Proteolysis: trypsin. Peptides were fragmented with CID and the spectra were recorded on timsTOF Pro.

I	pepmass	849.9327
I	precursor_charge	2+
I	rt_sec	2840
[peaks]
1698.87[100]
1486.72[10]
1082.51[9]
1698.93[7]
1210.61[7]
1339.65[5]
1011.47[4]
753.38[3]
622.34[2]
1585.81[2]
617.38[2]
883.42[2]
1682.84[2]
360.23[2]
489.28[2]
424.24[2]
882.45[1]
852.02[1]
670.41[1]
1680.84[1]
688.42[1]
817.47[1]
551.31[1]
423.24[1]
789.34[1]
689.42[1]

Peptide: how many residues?
Length: 14 residues.

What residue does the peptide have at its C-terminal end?
Arginine [R].

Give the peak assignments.
423.24 (y3 +TFR), 551.31 (y4 +Q), 622.34 (y5 +A), 753.38 (y6 +M), 1011.47 (y8 +EE), 1082.51 (y9 +A), 1210.61 (y10 +K), 1339.65 (y11 +E), 1486.72 (y12 +F), 360.23 (b3 +LVF), 489.28 (b4 +E), 1698.87 (precursor)

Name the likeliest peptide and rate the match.
  LVFEKAEEMAQTFR (prob. 99%)

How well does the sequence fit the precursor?
The mass error is +3.6 ppm, as the calculated m/z is 849.9296.

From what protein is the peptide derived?
Small ribosomal subunit protein bS1c (RPS1, Q93VC7), residues 347 to 360 (other genes whose proteins hold it: 1).

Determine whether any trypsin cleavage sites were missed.
The missed-cleavage count is 1, with no cut after K5.

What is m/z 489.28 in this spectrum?
m/z 489.28 = b4; the first 4 residues (LVFE), charge 1+.